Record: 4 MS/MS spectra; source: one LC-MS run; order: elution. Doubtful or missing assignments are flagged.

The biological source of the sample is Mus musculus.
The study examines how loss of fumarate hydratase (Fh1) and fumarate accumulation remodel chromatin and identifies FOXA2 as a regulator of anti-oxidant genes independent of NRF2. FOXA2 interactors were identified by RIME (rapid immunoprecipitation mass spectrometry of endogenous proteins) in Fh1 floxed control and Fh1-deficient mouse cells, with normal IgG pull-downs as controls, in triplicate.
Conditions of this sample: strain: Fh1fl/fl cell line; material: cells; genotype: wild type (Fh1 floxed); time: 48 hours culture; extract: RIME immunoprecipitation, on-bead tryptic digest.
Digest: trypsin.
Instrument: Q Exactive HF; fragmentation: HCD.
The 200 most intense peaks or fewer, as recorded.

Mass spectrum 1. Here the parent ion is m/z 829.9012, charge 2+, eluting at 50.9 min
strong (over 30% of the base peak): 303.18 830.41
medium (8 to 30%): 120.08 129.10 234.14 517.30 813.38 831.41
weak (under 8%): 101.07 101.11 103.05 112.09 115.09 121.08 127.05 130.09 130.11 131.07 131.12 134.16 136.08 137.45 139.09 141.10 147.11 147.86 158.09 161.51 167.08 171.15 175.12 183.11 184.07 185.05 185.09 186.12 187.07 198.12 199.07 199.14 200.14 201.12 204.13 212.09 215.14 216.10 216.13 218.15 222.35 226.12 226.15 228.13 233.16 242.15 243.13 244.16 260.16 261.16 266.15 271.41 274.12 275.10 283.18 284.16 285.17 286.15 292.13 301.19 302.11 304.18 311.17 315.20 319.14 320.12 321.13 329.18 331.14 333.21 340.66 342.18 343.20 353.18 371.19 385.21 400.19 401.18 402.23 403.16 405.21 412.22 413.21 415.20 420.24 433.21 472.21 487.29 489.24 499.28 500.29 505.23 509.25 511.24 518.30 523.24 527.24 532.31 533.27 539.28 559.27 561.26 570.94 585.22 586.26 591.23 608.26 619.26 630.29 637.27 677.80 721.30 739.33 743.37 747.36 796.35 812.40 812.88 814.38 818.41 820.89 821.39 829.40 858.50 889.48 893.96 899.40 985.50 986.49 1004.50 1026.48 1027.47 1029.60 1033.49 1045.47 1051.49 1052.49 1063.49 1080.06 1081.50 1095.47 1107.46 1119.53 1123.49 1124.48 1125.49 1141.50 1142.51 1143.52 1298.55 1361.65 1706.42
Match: NGFIQSLKDDPSVSK with an aluminium ion in place of three protons (+23.958 Da); the site is not settled (prob. 0.90)
Protein's organism: Staphylococcus aureus
Measured neutral mass: 1657.788 Da
Peaks accounted for:
129.10 → y1-H2O
517.30 → y5
120.08 → Imm-F
234.14 → y2
518.30 → y5 M+1
147.11 → y1
216.13 → y2-H2O
101.07 → Imm-Q
130.09 → y1-NH3
415.20 → b4-NH3
499.28 → y5-H2O
1124.48 → b10-H2O
821.39 → prec-NH3 2+
1142.51 → b10
1143.52 → b10 M+1
266.15 → internal PSV-H2O
1125.49 → b10-H2O M+1
1081.50 → y10-H2O
284.16 → internal PSV
333.21 → y3
1027.47 → b9
121.08 → Imm-F M+1
319.14 → b3
899.40 → y8
420.24 → y4
820.89 → prec-H2O 2+
130.11 → y1-H2O M+1
101.11 → Imm-K
500.29 → y5-H2O M+1
329.18 → internal IQS
402.23 → y4-H2O
505.23 → b9-H2O 2+
302.11 → b3-NH3
630.29 → b6-NH3
743.37 → b7-NH3
315.20 → y3-H2O
311.17 → internal IQS-H2O
371.19 → internal PSVS

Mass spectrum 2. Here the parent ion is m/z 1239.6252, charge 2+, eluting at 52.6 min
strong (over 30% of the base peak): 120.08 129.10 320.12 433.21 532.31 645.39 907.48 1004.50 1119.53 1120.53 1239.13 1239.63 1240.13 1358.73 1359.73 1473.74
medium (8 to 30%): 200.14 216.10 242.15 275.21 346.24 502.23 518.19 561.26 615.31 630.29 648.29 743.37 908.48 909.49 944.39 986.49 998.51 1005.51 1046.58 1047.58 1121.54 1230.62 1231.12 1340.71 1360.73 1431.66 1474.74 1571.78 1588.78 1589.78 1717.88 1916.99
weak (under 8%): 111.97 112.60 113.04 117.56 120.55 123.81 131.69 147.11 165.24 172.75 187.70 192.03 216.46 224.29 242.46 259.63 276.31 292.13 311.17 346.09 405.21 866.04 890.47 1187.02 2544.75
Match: N[Deamidated]GFIQSLKDDPSQSTNVLGEAKK selected as M+1 (prob. 0.90)
Protein's organism: Staphylococcus aureus
Measured neutral mass: 2477.236 Da (M+1 peak)
Order not fixed by the main ion series: N1-F3, L7-K8, P11-Q13, S14-V17, G19-E20
Peaks accounted for:
1358.73 → y13
1119.53 → b10
320.12 → b3
120.08 → Imm-F
1359.73 → y13 M+1
1239.63 → prec 2+ M+1
129.10 → y1-H2O
1120.53 → b10 M+1
532.31 → y5
645.39 → y6
1239.13 → prec 2+
1240.13 → prec 2+ M+2
1004.50 → b9
1473.74 → y14
433.21 → b4
1589.78 → y15 M+1
1231.12 → prec-NH3 2+ M+1
1360.73 → y13 M+2
1046.58 → y10
346.24 → y3
1230.62 → prec-NH3 2+
743.37 → b7-H2O
1588.78 → y15
200.14 → internal AK
275.21 → y2
1474.74 → y14 M+1
216.10 → internal QS
648.29 → b6
561.26 → b5
630.29 → b6-H2O
1340.71 → y13-H2O
242.15 → internal IQ
1121.54 → b10 M+2
986.49 → b9-H2O
1005.51 → b9 M+1
1047.58 → y10 M+1
1916.99 → y18
405.21 → a4
147.11 → y1
292.13 → a3

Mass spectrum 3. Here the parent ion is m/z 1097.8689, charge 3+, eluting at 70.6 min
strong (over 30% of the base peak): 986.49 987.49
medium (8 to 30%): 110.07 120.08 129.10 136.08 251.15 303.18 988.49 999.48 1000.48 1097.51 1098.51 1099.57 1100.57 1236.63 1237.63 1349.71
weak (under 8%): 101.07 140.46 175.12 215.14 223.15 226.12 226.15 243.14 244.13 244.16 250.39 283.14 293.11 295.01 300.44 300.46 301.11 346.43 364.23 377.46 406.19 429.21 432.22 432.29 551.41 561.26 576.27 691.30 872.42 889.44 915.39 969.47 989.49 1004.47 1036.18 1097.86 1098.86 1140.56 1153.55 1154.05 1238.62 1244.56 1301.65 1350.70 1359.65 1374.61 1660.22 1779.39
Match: ADNKFN[Deamidated]KEQQN[Deamidated]AFYEILHLPNLTEEQR (prob. 0.45) / ADNKFN[Deamidated]KEQQ[Deamidated]NAFYEILHLPNLTEEQR (prob. 0.20) / ADNKFN[Deamidated]KEQ[Deamidated]QNAFYEILHLPNLTEEQR (prob. 0.20) / ADNKFNKEQQ[Deamidated]N[Deamidated]AFYEILHLPNLTEEQR (prob. 0.05)
The doubt is over which residue is modified.
Protein's organism: Staphylococcus aureus
Measured neutral mass: 3290.585 Da
Peaks accounted for, assuming the first:
986.49 → y8
987.49 → y8 M+1
1099.57 → y9
1236.63 → y10
110.07 → Imm-H
1237.63 → y10 M+1
120.08 → Imm-F
251.15 → internal LH
988.49 → y8 M+2
303.18 → y2
136.08 → Imm-Y
1100.57 → y9 M+1
1349.71 → y11
293.11 → internal YE
223.15 → internal LH-CO
175.12 → y1
576.27 → b5
432.22 → y3
889.44 → y7
1154.05 → b19 2+ M+1
691.30 → b6
364.23 → internal ILH
243.14 → internal NK
244.13 → internal N[Deamidated]K
1350.70 → y11 M+1
1097.86 → prec 3+
561.26 → y4
301.11 → b3
1153.55 → b19 2+
989.49 → y8 M+3
215.14 → internal LT
406.19 → internal YEI
915.39 → b15 2+
969.47 → y8-NH3
872.42 → y7-NH3
1238.62 → y10 M+2
101.07 → Imm-Q
429.21 → b4

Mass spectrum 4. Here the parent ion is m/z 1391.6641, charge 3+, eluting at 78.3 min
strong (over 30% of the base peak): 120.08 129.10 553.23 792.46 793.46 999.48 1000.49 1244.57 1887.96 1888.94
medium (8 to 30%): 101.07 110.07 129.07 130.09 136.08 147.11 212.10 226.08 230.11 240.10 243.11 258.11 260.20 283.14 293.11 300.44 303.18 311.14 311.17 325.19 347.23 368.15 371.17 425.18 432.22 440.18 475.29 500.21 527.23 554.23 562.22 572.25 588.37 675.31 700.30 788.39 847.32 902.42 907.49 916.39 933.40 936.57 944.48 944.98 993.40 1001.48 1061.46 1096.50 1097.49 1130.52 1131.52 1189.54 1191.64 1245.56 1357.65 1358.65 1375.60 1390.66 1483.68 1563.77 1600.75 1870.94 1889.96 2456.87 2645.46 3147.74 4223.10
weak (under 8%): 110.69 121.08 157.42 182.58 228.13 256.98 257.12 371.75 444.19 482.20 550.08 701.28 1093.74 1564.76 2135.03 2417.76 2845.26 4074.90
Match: ADNNFNKEQQNAFYEILNMPNLNEEQRN[Deamidated]GFIQSLK selected as M+1 (prob. 0.55) / ADNNFNKEQQN[Deamidated]AFYEILNMPNLNEEQRN[Deamidated]GFIQSLK (prob. 0.25)
Either deamidation, or the instrument picked a heavier isotope.
Measured neutral mass: 4171.970 Da (M+1 peak)
Peaks accounted for, assuming the first:
792.46 → y7
793.46 → y7 M+1
120.08 → Imm-F
1887.96 → y16
1888.94 → y16 M+1
129.10 → y1-H2O
136.08 → Imm-Y
347.23 → y3
933.40 → b8
147.11 → y1
475.29 → y4
944.48 → y16 2+
101.07 → Imm-Q
130.09 → y1-NH3
1870.94 → y16-NH3
1563.77 → y13
325.19 → internal PNL
562.22 → b5
1061.46 → b9
944.98 → y16 2+ M+1
1889.96 → y16 M+2
440.18 → internal FYE
907.49 → y8
916.39 → b8-NH3
1191.64 → y10
260.20 → y2
371.17 → internal QQN
588.37 → y5
500.21 → internal EQQN
1564.76 → y13 M+1
121.08 → Imm-F M+1